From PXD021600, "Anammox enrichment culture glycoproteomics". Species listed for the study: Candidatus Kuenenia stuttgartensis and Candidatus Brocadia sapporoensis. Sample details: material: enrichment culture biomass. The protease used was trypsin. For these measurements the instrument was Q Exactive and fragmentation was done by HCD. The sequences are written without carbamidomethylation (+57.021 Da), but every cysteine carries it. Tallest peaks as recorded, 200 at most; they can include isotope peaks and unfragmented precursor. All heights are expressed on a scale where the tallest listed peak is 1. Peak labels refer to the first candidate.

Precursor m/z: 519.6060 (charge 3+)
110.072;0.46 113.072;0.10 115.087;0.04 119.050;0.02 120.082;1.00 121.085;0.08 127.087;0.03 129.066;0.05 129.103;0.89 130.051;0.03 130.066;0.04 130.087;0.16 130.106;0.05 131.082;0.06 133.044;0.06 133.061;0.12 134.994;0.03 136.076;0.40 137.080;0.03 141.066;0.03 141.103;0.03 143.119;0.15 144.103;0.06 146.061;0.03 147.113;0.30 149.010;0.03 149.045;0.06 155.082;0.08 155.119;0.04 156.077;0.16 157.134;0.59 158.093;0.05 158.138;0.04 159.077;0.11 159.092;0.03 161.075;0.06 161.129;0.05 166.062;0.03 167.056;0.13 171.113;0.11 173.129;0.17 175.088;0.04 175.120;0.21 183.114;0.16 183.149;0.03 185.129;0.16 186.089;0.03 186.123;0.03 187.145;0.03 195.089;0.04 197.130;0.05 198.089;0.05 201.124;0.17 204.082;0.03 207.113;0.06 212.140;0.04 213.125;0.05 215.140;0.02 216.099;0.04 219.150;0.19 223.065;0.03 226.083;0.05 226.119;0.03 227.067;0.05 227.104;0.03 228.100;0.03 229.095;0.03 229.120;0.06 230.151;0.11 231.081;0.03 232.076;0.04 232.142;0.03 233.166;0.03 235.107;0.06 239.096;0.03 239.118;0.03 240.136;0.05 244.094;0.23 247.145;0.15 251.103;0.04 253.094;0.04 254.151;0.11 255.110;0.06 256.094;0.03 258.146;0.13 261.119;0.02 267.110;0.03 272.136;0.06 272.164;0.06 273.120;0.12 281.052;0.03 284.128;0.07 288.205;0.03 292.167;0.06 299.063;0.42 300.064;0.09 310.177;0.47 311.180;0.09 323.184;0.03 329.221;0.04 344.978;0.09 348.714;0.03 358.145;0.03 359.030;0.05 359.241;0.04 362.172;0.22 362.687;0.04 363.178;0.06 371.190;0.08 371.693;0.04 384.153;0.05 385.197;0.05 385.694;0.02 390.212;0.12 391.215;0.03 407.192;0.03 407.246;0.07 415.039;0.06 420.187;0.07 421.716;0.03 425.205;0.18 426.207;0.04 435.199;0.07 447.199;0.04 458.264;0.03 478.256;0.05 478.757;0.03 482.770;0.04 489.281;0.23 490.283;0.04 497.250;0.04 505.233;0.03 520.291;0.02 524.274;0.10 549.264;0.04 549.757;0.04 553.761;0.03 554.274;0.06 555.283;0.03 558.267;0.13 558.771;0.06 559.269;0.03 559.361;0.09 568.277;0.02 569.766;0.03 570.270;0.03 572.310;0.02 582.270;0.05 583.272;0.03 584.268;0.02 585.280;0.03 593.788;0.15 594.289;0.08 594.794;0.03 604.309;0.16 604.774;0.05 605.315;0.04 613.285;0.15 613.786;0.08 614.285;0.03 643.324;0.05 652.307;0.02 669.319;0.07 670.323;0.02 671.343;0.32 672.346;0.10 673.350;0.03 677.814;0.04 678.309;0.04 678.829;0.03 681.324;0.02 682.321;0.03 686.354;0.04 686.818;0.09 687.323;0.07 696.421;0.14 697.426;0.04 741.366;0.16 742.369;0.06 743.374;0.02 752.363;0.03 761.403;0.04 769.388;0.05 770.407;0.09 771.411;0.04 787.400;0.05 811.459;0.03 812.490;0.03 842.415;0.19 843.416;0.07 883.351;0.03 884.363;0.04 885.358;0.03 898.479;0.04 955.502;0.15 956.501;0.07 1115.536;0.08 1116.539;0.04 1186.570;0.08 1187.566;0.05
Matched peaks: 175.120 = y_1 +R; 288.205 = y_2 +I; 359.241 = y_3 +A; 559.361 = y_5 +SL; 696.421 = y_6 +H; 348.714 = y_6^2; 811.459 = y_7 +D; 898.479 = y_8 +S; 955.502 = y_9 +G; 478.256 = y_9^2; 1115.536 = y_10 +C; 558.267 = y_10^2; 1186.570 = y_11 +A; 593.788 = y_11^2; 643.324 = y_12^2 +V; 201.124 = b_2 +IS; 272.164 = b_3 +A; 158.093 = y_1-NH3; 549.264 = y_10-H2O^2; 549.757 = y_10-NH3^2; 585.280 = y_11-NH3^2; 183.114 = b_2-H2O; 254.151 = b_3-H2O; 173.129 = a_2; 110.072 = imm(H); 133.044 = imm(C(cam)); 478.757 = y_9^2 iso1; 558.771 = y_10^2 iso1; 559.269 = y_10^2 iso2; 594.289 = y_11^2 iso1; 594.794 = y_11^2 iso2; 697.426 = y_6 iso1; 956.501 = y_9 iso1; 1116.539 = y_10 iso1; 1187.566 = y_11 iso1
Hits:
1. ISAVACGSDHSLAIR | high
Molecular formula: C64H109N21O22S; Precursor mass error: +11.9 ppm; Intensity explained: 18%; Backbone bonds with an ion: 12 of 14; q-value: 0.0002; Order taken from the database: I1-S2, S11-L12
Likely co-fragmented peptide: TKVENNTVFVDYK (3+, m/z 519.60): 147.113 = y_1; 230.151 = b_2; 310.177 = y_2; 329.221 = b_3; 425.205 = y_3; 458.264 = b_4; 524.274 = y_4; 572.310 = b_5; 671.343 = y_5; 686.354 = b_6; 787.400 = b_7